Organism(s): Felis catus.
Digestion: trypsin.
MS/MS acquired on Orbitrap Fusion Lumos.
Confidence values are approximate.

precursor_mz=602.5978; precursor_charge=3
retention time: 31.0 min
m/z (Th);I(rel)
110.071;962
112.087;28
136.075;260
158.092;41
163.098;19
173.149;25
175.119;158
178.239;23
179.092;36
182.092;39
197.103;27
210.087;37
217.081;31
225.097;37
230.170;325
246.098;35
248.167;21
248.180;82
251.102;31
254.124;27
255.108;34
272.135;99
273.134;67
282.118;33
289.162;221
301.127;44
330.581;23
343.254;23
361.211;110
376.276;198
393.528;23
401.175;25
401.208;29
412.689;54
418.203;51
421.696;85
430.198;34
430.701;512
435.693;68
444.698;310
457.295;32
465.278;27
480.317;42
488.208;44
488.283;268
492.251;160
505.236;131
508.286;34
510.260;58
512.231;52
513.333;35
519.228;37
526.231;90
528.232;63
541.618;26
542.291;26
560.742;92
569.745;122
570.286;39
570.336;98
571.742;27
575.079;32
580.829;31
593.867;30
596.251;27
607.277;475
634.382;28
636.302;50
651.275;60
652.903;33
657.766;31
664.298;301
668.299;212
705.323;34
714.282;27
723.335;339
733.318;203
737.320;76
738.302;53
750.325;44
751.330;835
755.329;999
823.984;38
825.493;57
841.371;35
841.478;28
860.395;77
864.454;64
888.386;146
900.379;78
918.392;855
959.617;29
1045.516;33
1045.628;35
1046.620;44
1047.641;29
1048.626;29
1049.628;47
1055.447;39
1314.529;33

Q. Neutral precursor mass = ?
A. The neutral mass is 1804.772 Da, from (m/z − 1.00728) × 3.

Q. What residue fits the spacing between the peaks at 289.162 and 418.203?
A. The two peaks differ by 129.041; this matches glutamate (E), residue mass 129.043.

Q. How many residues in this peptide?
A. 13 residues in total.

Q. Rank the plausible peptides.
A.
#1 [TMT6plex]-MMN[Deamidated]GSHYSYSENR [0.99]

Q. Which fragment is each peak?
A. 110.071 Imm-H; 112.087 Imm-R-NH3; 136.075 Imm-Y; 158.092 y1-NH3; 175.119 y1; 197.103 SH-CO internal; 217.081 SE internal; 225.097 SH internal; 230.170 tag ion; 251.102 YS internal; 272.135 y2-NH3; 273.134 HY-CO internal; 282.118 GSH internal; 289.162 y2; 301.127 HY internal; 361.211 b1; 401.175 y3-NH3; 418.203 y3; 435.693 b6-H2O^2; 444.698 b6^2; 488.208 y4-NH3; 492.251 b2; 505.236 y4; 519.228 y8-H2O^2; 526.231 b7^2; 528.232 y8^2; 560.742 b8-H2O^2; 569.745 b8^2; 571.742 y9^2; 607.277 b3; 636.302 a4; 651.275 b9^2; 657.766 y11^2; 664.298 b4; 668.299 y5; 714.282 y12-H2O^2; 723.335 a5; 733.318 b5-H2O; 737.320 y6-H2O; 738.302 y6-NH3; 751.330 b5; 755.329 y6; 860.395 a6; 888.386 b6; 900.379 y7-H2O; 918.392 y7; 1055.447 y8; 1314.529 y11

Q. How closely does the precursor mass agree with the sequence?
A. With a calculated m/z of 602.5977, the error comes to +0.2 ppm.